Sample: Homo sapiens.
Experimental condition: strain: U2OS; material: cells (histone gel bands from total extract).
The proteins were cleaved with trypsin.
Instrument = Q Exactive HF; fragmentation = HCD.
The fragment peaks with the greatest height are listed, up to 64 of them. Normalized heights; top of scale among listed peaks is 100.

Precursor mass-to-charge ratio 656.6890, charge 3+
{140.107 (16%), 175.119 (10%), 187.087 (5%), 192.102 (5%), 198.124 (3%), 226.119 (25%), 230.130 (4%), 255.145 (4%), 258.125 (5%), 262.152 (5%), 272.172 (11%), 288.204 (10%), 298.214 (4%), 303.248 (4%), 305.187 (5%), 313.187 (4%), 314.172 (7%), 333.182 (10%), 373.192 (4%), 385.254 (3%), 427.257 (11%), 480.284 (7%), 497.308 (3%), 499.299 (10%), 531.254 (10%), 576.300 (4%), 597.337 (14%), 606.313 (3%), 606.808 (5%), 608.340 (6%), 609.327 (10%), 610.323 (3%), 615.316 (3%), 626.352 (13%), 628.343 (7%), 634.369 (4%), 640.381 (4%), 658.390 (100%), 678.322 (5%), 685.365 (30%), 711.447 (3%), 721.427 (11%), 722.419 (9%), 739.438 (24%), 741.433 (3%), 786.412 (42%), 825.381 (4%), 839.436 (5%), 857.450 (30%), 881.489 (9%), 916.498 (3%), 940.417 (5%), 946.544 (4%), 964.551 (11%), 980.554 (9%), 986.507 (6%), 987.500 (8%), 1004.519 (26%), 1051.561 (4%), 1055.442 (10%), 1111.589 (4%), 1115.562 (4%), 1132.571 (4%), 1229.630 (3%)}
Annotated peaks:
- y1, 175.119
- PQ-CO internal, 198.124
- PQ internal, 226.119
- y2-NH3, 255.145
- y2, 272.172
- IK[+56.0262] internal, 298.214
- b3, 313.187
- K[+56.0262]E internal, 314.172
- y3, 385.254
- IK[+56.0262]E internal, 427.257
- b4-NH3, 480.284
- b4, 497.308
- y4, 499.299
- y11-H2O²⁺, 606.313
- y11-NH3²⁺, 606.808
- b5-H2O, 608.340
- b5-NH3, 609.327
- y11²⁺, 615.316
- b5, 626.352
- y5, 628.343
- y6, 685.365
- b6-H2O, 721.427
- b6, 739.438
- y7, 786.412
- y8-H2O, 839.436
- y8, 857.450
- b8-H2O, 946.544
- b8, 964.551
- y9-H2O, 986.507
- y9-NH3, 987.500
- y9, 1004.519
- y10, 1132.571
- y11, 1229.630
Interpretation: QAIK[+56.0262]ELPQFATGENLPR (probable, 90%)
Mods: propionylation on K4
Formula: C88H142N24O27
Calculated monoisotopic mass: 1967.0476 Da
Precursor mass error: -1.2 ppm
Bonds covered: 14 of 16
From protein: Apoptosis inhibitor 5 (API5, Q9BZZ5)
Neutral mass: 1967.045 Da